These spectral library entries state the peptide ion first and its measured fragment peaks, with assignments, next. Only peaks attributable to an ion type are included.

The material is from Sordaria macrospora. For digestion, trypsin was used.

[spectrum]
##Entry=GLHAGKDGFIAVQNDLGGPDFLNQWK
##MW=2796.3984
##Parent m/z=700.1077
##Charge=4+
        peak  Product m/z    Abundance   assignment
===================================================
           1     213.0865          261  internal-PD
           2     228.1335          141  internal-VQ
           3     230.0765           93  internal-ND
           4     243.1092          102  internal-QN
           5     270.1078          138 internal-GPD
           6     290.1612           69       b3-H2O
           7     308.1716          213           b3
           8     333.1911          243           y2
           9     358.1345          174 internal-QND
          10     360.1560           85 internal-PDF
          11     379.2078          117           b4
          12     443.2395           50       y3-H2O
          13     444.2233          115       y3-NH3
          14     461.2517           93           y3
          15     508.5896           51      b15(3+)
          16     558.2664           81       y4-NH3
          17     575.2939          435           y4
          18     688.3762          321           y5
          19     704.8723           47      b14(2+)
          20     753.8638           52  b15-NH3(2+)
          21     835.4467          483           y6
          22     883.4410           98           b9
          23     950.4790          321           y7
          24     968.5361          182          a10
          25     996.5342          213          b10
          26    1039.5636          255          a11
          27    1047.5243          865           y8
          28    1067.5647          692          b11
          29    1104.5433          201           y9
          30    1161.5697         1000          y10
          31    1166.6349          674          b12
          32    1294.6919          183          b13
          33    1523.7566          713          b15
Match confidence: 99%

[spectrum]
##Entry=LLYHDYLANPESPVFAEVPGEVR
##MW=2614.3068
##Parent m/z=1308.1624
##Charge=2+
        peak  Product m/z    Abundance   assignment
===================================================
           1     253.0928          125  internal-HD
           2     273.1335           48 internal-YH-CO
           3     274.1869          156           y2
           4     301.1280           99  internal-YH
           5     416.1551          220 internal-YHD
           6     499.2990          114           a4
           7     527.2979          169           b4
           8     557.3041          896           y5
           9     579.2168           35 internal-YHDY
          10     624.3143           37       b5-H2O
          11     642.3224          441           b5
          12     656.3723          315           y6
          13     777.3874          107           a6
          14     785.4059           77           y7
          15     805.3839          536           b6
          16     856.4399          152           y8
          17     918.4697          487           b7
          18     961.5112           36           a8
          19     989.5059          424           b8
          20    1003.5045          134           y9
          21    1075.5500           53           a9
          22    1103.5488          670           b9
          23    1199.6354          487          y11
          24    1286.6755          134          y12
          25    1399.6545           93      b12-NH3
          26    1416.6682          112          b12
          27    1512.7684         1000          y14
          28    1609.7593           37      y15-NH3
          29    1626.8300          209          y15
          30    1697.8506          197          y16
          31    1810.9010           78          y17
          32    1959.9290           43          b17
          33    2041.9904           35      b18-NH3
          34    2058.9839           80          b18
Match confidence: 99%

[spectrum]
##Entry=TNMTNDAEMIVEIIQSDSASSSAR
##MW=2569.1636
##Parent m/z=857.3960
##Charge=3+
        peak  Product m/z    Abundance   assignment
===================================================
           1     199.1797           41 internal-II-CO
           2     201.1241           26 internal-VE-CO
           3     213.1603           30  internal-IV
           4     215.1397           32 internal-EI-CO
           5     216.0980          151           b2
           6     225.1240           15 internal-EI-H2O
           7     227.1756           17  internal-II
           8     229.1177          124  internal-VE
           9     242.1501           64  internal-IQ
          10     243.1340           25  internal-EI
          11     246.1568           33           y2
          12     331.1242           15 internal-TND
          13     333.1873           60           y3
          14     342.2024           96 internal-IVE
          15     347.1380           56           b3
          16     420.2211           95           y4
          17     430.1680           19       b4-H2O
          18     448.1816           18           b4
          19     455.2878           23 internal-IVEI
          20     507.2515          215           y5
          21     562.2278           16           b5
          22     578.2908          132           y6
          23     665.3223          385           y7
          24     730.2773           15       b7-H2O
          25     731.2650           55       b7-NH3
          26     780.3492          447           y8
          27     849.3607           83       y9-H2O
          28     859.3210           31       b8-H2O
          29     860.3107           95       b8-NH3
          30     867.3801          999           y9
          31     877.3295          180           b8
          32     977.4259          225      y10-H2O
          33     978.4145          269      y10-NH3
          34     990.3633           64       b9-H2O
          35     991.3535          168       b9-NH3
          36     995.4389         1000          y10
          37    1008.3768          330           b9
          38    1090.5015           87      y11-H2O
          39    1103.4463           47      b10-H2O
          40    1104.4336          187      b10-NH3
          41    1108.5176          590          y11
          42    1121.4528          440          b10
          43    1203.5150           44      b11-NH3
          44    1220.5128          210          b11
          45    1221.5868          141          y12
          46    1331.5609           16      b12-H2O
          47    1333.6096           69      y13-NH3
          48    1349.5735           66          b12
          49    1449.6981           42          y14
Match confidence: 99%

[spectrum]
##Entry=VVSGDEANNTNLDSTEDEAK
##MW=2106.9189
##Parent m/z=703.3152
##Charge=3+
        peak  Product m/z    Abundance   assignment
===================================================
           1     147.1109           82           y1
           2     171.1492         1000           a2
           3     200.1390          299       y2-H2O
           4     218.1495          125           y2
           5     228.1329           44  internal-NL
           6     260.0856           41 internal-SGD
           7     347.1920           43           y3
           8     389.1314           45 internal-SGDE
           9     462.2194           80           y4
          10     591.2640           73           y5
          11     692.3087          105           y6
          12     779.3397          407           y7
          13     894.3681          827           y8
          14    1007.4479          208           y9
          15    1121.4865          333          y10
Match confidence: 99%

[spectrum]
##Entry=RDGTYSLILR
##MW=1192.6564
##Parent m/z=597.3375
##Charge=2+
        peak  Product m/z    Abundance   assignment
===================================================
           1      86.0967          971 L/I immonium
           2     112.0872           99 R-NH3 immonium
           3     136.0758          129   Y immonium
           4     157.1091           73       y1-H2O
           5     158.0927          141       y1-NH3
           6     173.1278           51 internal-SL-CO
           7     175.1189          812           y1
           8     201.1231           45  internal-SL
           9     271.1757          168       y2-NH3
          10     272.1350          231           b2
          11     288.2043           78           y2
          12     588.3269          136 precursor-H2O(2+)
          13     588.8223         1000 precursor-NH3(2+)
          14     662.2874           49       b6-H2O
          15     680.2981           67           b6
          16     765.3869           76           a7
          17     793.3888          357           b7
          18     878.4762          125           a8
          19     906.4640          532           b8
          20     922.5326          260           y8
          21     991.5554          229           a9
          22    1019.5488          312           b9
          23    1037.5615          316           y9
Match confidence: 99%

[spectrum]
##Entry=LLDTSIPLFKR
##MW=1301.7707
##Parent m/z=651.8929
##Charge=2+
        peak  Product m/z    Abundance   assignment
===================================================
           1     120.0812          227   F immonium
           2     173.1277           20 internal-SI-CO
           3     175.1190           99           y1
           4     189.0868           16  internal-TS
           5     199.0714           28 internal-DT-H2O
           6     199.1803          427           a2
           7     201.1234           22  internal-SI
           8     217.0795           47  internal-DT
           9     227.1749          143           b2
          10     229.1184           37  internal-LD
          11     286.1027           53 internal-DTS-H2O
          12     304.1138           16 internal-DTS
          13     330.1653           37 internal-LDT
          14     342.2014           89           b3
          15     417.1987           31 internal-LDTS
          16     443.2455           25           b4
          17     450.2801           24           y3
          18     481.2941           36       y8(2+)
          19     512.2729           85       b5-H2O
          20     529.8022           13   y9-H2O(2+)
          21     530.2802           40           b5
          22     538.8058           64       y9(2+)
          23     563.3640           18           y4
          24     595.3475           27      y10(2+)
          25     660.4174         1000           y5
          26     773.5064          159           y6
          27     860.5334          232           y7
          28     961.5818          257           y8
          29    1058.6010           62       y9-H2O
          30    1076.6071          707           y9
          31    1189.6863           40          y10
Match confidence: 99%